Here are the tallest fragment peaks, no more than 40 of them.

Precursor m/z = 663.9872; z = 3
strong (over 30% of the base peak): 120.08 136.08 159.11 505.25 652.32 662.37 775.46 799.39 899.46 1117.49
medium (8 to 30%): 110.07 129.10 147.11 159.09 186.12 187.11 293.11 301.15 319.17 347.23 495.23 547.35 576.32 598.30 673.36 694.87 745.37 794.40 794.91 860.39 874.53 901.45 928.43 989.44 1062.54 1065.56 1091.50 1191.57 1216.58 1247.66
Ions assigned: 319.17 (y3 +GSR) | 505.25 (y4 +W) | 652.32 (y5 +F) | 799.39 (y6 +F) | 928.43 (y7 +E) | 1091.50 (y8 +Y) | 576.32 (b5) | 673.36 (b6 +P) | 899.46 (b8 +PE) | 1062.54 (b9 +Y) | 1191.57 (b10 +E) | 293.11 (int EY) | 110.07 (Imm-H) | 120.08 (Imm-F) | 136.08 (Imm-Y) | 159.09 (Imm-W)
Sequence: VPHIEPPEYEFFWGSR
Match confidence: 99%
Modifications: none
Theoretical neutral mass: 1988.9421 Da
Mass error: -1.2 ppm
Matched intensity: 49%
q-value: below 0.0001
Protein's organism: Mus musculus
Order taken from the database: V1-E5, P7-E8, G14-R16
Looks chimeric with: FVDHVFDEQVIDSLTVK/3 at m/z 664.34, with 147.11 (y1) | 347.23 (y3) | 598.30 (b5) | 662.37 (y6) | 745.37 (b6) | 775.46 (y7) | 860.39 (b7) | 874.53 (y8) | 1117.49 (b9)

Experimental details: Biological source: Mus musculus. Recorded for this sample: material: primary myoblasts; genotype: floxed control (Tnf flox); time: 2 days differentiation; extract: cytoplasmic protein fraction. The protease used was trypsin. Spectra from Orbitrap Exploris 480, fragmentation method HCD.